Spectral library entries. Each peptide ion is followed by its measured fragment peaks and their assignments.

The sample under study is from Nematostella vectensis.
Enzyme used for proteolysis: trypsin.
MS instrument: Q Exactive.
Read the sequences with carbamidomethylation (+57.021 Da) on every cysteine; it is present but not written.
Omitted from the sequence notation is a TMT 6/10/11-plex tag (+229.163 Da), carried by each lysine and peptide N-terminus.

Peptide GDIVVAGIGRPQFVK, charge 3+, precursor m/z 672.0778
mz:112.087, relInt:0.036, annotation:R-NH3 immonium | mz:115.086, relInt:0.050 | mz:143.117, relInt:0.023, annotation:internal VA-CO
mz:158.135, relInt:0.031 | mz:171.112, relInt:0.024, annotation:internal VA | mz:176.159, relInt:0.053
mz:188.159, relInt:0.054 | mz:226.117, relInt:0.067, annotation:internal PQ | mz:228.133, relInt:0.020, annotation:internal VAG
mz:230.169, relInt:0.320, annotation:cleaved tag | mz:248.180, relInt:0.029 | mz:287.190, relInt:0.028, annotation:b_1
mz:330.232, relInt:0.029 | mz:373.185, relInt:0.027, annotation:internal PQF | mz:376.274, relInt:0.198, annotation:y_1
mz:402.217, relInt:0.321, annotation:b_2 | mz:475.342, relInt:0.077, annotation:y_2 | mz:487.306, relInt:0.022, annotation:a_3
mz:515.300, relInt:0.139, annotation:b_3 | mz:586.373, relInt:0.029, annotation:a_4 | mz:588.357, relInt:0.020
mz:614.367, relInt:0.241, annotation:b_4 | mz:622.409, relInt:0.101, annotation:y_3 | mz:685.439, relInt:0.020, annotation:a_5
mz:690.388, relInt:0.026 | mz:713.435, relInt:0.168, annotation:b_5 | mz:784.472, relInt:0.093, annotation:b_6
mz:830.493, relInt:0.024, annotation:y_5-NH3 | mz:841.493, relInt:0.145, annotation:b_7 | mz:847.519, relInt:0.384, annotation:y_5
mz:899.604, relInt:0.028 | mz:928.546, relInt:0.385 | mz:943.545, relInt:0.024
mz:954.576, relInt:0.046, annotation:b_8 | mz:986.595, relInt:0.034, annotation:y_6-NH3 | mz:1011.593, relInt:0.020, annotation:b_9
mz:1012.686, relInt:0.022 | mz:1028.629, relInt:0.026 | mz:1043.615, relInt:0.037, annotation:y_7-NH3
mz:1060.647, relInt:0.021, annotation:y_7 | mz:1073.619, relInt:0.024 | mz:1139.702, relInt:0.057, annotation:a_10
mz:1144.654, relInt:0.037 | mz:1150.670, relInt:0.035, annotation:b_10-NH3 | mz:1167.698, relInt:0.188, annotation:b_10
mz:1230.747, relInt:0.026, annotation:y_9 | mz:1243.720, relInt:0.036 | mz:1301.782, relInt:0.110, annotation:y_10
mz:1342.792, relInt:0.034 | mz:1400.848, relInt:0.131, annotation:y_11 | mz:1455.877, relInt:0.041
mz:1499.919, relInt:0.140, annotation:y_12 | mz:1511.876, relInt:0.029, annotation:a_13 | mz:1539.878, relInt:0.027, annotation:b_13
mz:1613.001, relInt:0.180, annotation:y_13 | mz:1638.943, relInt:0.040, annotation:b_14 | mz:1656.955, relInt:0.066
mz:1697.962, relInt:0.037 | mz:1699.953, relInt:0.095 | mz:1728.028, relInt:0.031, annotation:y_14
mz:1785.049, relInt:0.086 | mz:1839.064, relInt:0.065 | mz:1857.083, relInt:1.000
mz:1996.198, relInt:0.030
Confidence: 99%

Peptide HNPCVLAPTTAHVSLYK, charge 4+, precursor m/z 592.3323
mz:110.071, relInt:0.504, annotation:H immonium | mz:115.087, relInt:0.131 | mz:133.042, relInt:0.040, annotation:C(cam) immonium
mz:136.075, relInt:0.033, annotation:Y immonium | mz:157.133, relInt:0.037 | mz:167.081, relInt:0.054
mz:171.112, relInt:0.050, annotation:internal PT-CO | mz:176.159, relInt:0.081 | mz:181.096, relInt:0.043, annotation:internal PT-H2O
mz:185.164, relInt:0.036, annotation:internal VL-CO | mz:199.107, relInt:0.058, annotation:internal PT | mz:209.102, relInt:0.070, annotation:internal AH
mz:209.139, relInt:0.103, annotation:internal HV-CO | mz:213.159, relInt:0.039, annotation:internal VL | mz:230.095, relInt:0.115, annotation:internal PC-CO
mz:230.169, relInt:0.277, annotation:cleaved tag | mz:232.110, relInt:0.034 | mz:237.134, relInt:0.107, annotation:internal HV
mz:248.180, relInt:0.034 | mz:258.089, relInt:0.101, annotation:internal PC | mz:264.133, relInt:0.065
mz:282.143, relInt:0.112, annotation:internal PTT-H2O | mz:300.154, relInt:0.046, annotation:internal PTT | mz:308.170, relInt:0.050, annotation:internal AHV
mz:310.150, relInt:0.052, annotation:internal TAH | mz:339.232, relInt:0.041, annotation:a_1 | mz:353.180, relInt:0.068
mz:357.157, relInt:0.056, annotation:internal PCV | mz:367.227, relInt:0.283, annotation:b_1 | mz:376.274, relInt:0.289, annotation:y_1
mz:453.275, relInt:0.063, annotation:a_2 | mz:480.254, relInt:0.096 | mz:481.270, relInt:0.891, annotation:b_2
mz:508.249, relInt:0.192, annotation:internal PTTAH | mz:539.337, relInt:0.320, annotation:y_2 | mz:550.327, relInt:0.062, annotation:a_3
mz:578.322, relInt:0.159, annotation:b_3 | mz:579.286, relInt:0.049 | mz:595.349, relInt:0.328
mz:607.317, relInt:0.086, annotation:internal PTTAHV | mz:630.317, relInt:0.064 | mz:647.343, relInt:1.000
mz:652.420, relInt:0.128, annotation:y_3 | mz:693.331, relInt:0.110 | mz:710.357, relInt:0.940, annotation:a_4
mz:718.416, relInt:0.034 | mz:721.325, relInt:0.066, annotation:b_4-NH3 | mz:738.352, relInt:0.610, annotation:b_4
mz:739.454, relInt:0.704, annotation:y_4 | mz:746.411, relInt:0.320 | mz:809.426, relInt:0.123, annotation:a_5
mz:820.394, relInt:0.034, annotation:b_5-NH3 | mz:837.420, relInt:0.358, annotation:b_5 | mz:838.519, relInt:0.298, annotation:y_5
mz:950.504, relInt:0.098, annotation:b_6 | mz:975.578, relInt:0.221, annotation:y_6 | mz:1021.541, relInt:0.051, annotation:b_7
mz:1046.616, relInt:0.064, annotation:y_7 | mz:1147.665, relInt:0.053, annotation:y_8 | mz:1248.710, relInt:0.049, annotation:y_9
mz:1327.747, relInt:0.048, annotation:y_10-H2O | mz:1345.762, relInt:0.254, annotation:y_10 | mz:1416.799, relInt:0.073, annotation:y_11
mz:1617.842, relInt:0.058
Confidence: 99%

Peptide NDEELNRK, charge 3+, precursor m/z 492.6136
mz:102.055, relInt:0.137, annotation:E immonium | mz:110.071, relInt:0.362 | mz:112.087, relInt:0.040, annotation:R-NH3 immonium
mz:115.087, relInt:0.027 | mz:136.075, relInt:0.057 | mz:158.092, relInt:0.031
mz:158.135, relInt:0.030 | mz:173.149, relInt:0.031 | mz:175.119, relInt:0.126
mz:176.159, relInt:0.062 | mz:188.159, relInt:0.066 | mz:212.102, relInt:0.031
mz:230.170, relInt:0.808, annotation:cleaved tag | mz:237.168, relInt:0.030 | mz:248.180, relInt:0.624
mz:277.162, relInt:0.065 | mz:315.199, relInt:0.051, annotation:y_3-NH3 2+ | mz:330.270, relInt:0.027
mz:344.212, relInt:0.068, annotation:b_1 | mz:358.710, relInt:0.028 | mz:376.275, relInt:0.312, annotation:y_1
mz:386.258, relInt:0.051 | mz:390.199, relInt:0.049 | mz:448.275, relInt:0.155
mz:454.277, relInt:0.040 | mz:459.239, relInt:0.297, annotation:b_2 | mz:473.328, relInt:0.095
mz:486.608, relInt:0.037, annotation:precursor-H2O 3+ | mz:515.349, relInt:0.054, annotation:y_2-NH3 | mz:530.350, relInt:0.036
mz:549.288, relInt:0.028 | mz:588.281, relInt:0.206, annotation:b_3 | mz:610.284, relInt:0.070
mz:612.366, relInt:0.048 | mz:629.391, relInt:0.143, annotation:y_3-NH3 | mz:636.321, relInt:0.037
mz:640.360, relInt:0.030 | mz:659.349, relInt:0.314 | mz:689.324, relInt:0.077, annotation:a_4
mz:701.449, relInt:0.041 | mz:717.324, relInt:0.309, annotation:b_4 | mz:719.348, relInt:0.071
mz:742.477, relInt:0.029, annotation:y_4-NH3 | mz:759.501, relInt:0.228, annotation:y_4 | mz:830.405, relInt:0.045, annotation:b_5
mz:860.458, relInt:0.056 | mz:888.544, relInt:0.149, annotation:y_5 | mz:961.428, relInt:0.052
mz:983.549, relInt:0.245 | mz:983.640, relInt:0.100 | mz:1017.586, relInt:0.297, annotation:y_6
mz:1072.528, relInt:0.029 | mz:1100.551, relInt:0.046, annotation:b_7 | mz:1118.561, relInt:0.467
mz:1132.615, relInt:0.042, annotation:y_7 | mz:1143.537, relInt:0.028 | mz:1159.565, relInt:0.052
mz:1161.562, relInt:0.127 | mz:1227.651, relInt:0.117 | mz:1246.656, relInt:0.089
mz:1300.666, relInt:0.138 | mz:1318.690, relInt:1.000 | mz:1346.688, relInt:0.027
mz:1458.798, relInt:0.078
Confidence: 99%

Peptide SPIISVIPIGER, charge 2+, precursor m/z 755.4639
mz:110.071, relInt:0.098 | mz:112.087, relInt:0.043, annotation:R-NH3 immonium | mz:115.086, relInt:0.034
mz:116.070, relInt:0.030 | mz:120.081, relInt:0.063 | mz:136.075, relInt:0.045
mz:140.047, relInt:0.059 | mz:158.092, relInt:0.063, annotation:y_1-NH3 | mz:175.118, relInt:0.433, annotation:y_1
mz:176.159, relInt:0.248 | mz:183.149, relInt:0.222, annotation:internal PI-CO | mz:187.071, relInt:0.029, annotation:internal GE
mz:188.159, relInt:0.114 | mz:211.143, relInt:0.196, annotation:internal PI | mz:230.169, relInt:0.873, annotation:cleaved tag
mz:266.078, relInt:0.029 | mz:268.165, relInt:0.035, annotation:internal PIG | mz:287.191, relInt:0.057
mz:289.206, relInt:0.413, annotation:a_1 | mz:317.201, relInt:0.873, annotation:b_1 | mz:324.227, relInt:0.073, annotation:internal PII
mz:326.145, relInt:0.031 | mz:344.155, relInt:0.101, annotation:y_3-NH3 | mz:355.225, relInt:0.065
mz:361.182, relInt:0.041, annotation:y_3 | mz:376.275, relInt:0.072 | mz:384.243, relInt:0.046
mz:393.249, relInt:0.032 | mz:397.206, relInt:0.054, annotation:internal PIGE | mz:411.259, relInt:0.048, annotation:internal PIIS
mz:477.323, relInt:0.028 | mz:492.317, relInt:0.067 | mz:499.342, relInt:0.112, annotation:a_3
mz:510.327, relInt:0.044, annotation:internal PIISV | mz:511.286, relInt:0.061 | mz:527.338, relInt:0.200, annotation:b_3
mz:554.292, relInt:0.214, annotation:y_5-NH3 | mz:571.318, relInt:0.250, annotation:y_5 | mz:590.406, relInt:0.030
mz:612.427, relInt:0.049, annotation:a_4 | mz:623.412, relInt:0.041, annotation:internal PIISVI | mz:640.421, relInt:0.184, annotation:b_4
mz:655.326, relInt:0.045 | mz:667.375, relInt:0.032, annotation:y_6-NH3 | mz:684.402, relInt:0.116, annotation:y_6
mz:709.443, relInt:0.102, annotation:b_5-H2O | mz:727.452, relInt:0.206, annotation:b_5 | mz:783.469, relInt:0.072, annotation:y_7
mz:798.526, relInt:0.060, annotation:a_6 | mz:808.510, relInt:0.167, annotation:b_6-H2O | mz:826.520, relInt:0.304, annotation:b_6
mz:870.501, relInt:0.346, annotation:y_8 | mz:939.604, relInt:0.275, annotation:b_7 | mz:983.584, relInt:0.271, annotation:y_9
mz:1096.669, relInt:0.075, annotation:y_10 | mz:1175.712, relInt:0.033, annotation:y_11-H2O | mz:1193.721, relInt:1.000, annotation:y_11
mz:1280.754, relInt:0.201 | mz:1316.751, relInt:0.040 | mz:1334.770, relInt:0.088
mz:1351.791, relInt:0.260 | mz:1352.789, relInt:0.798 | mz:1479.904, relInt:0.077
mz:1491.904, relInt:0.149
Confidence: 99%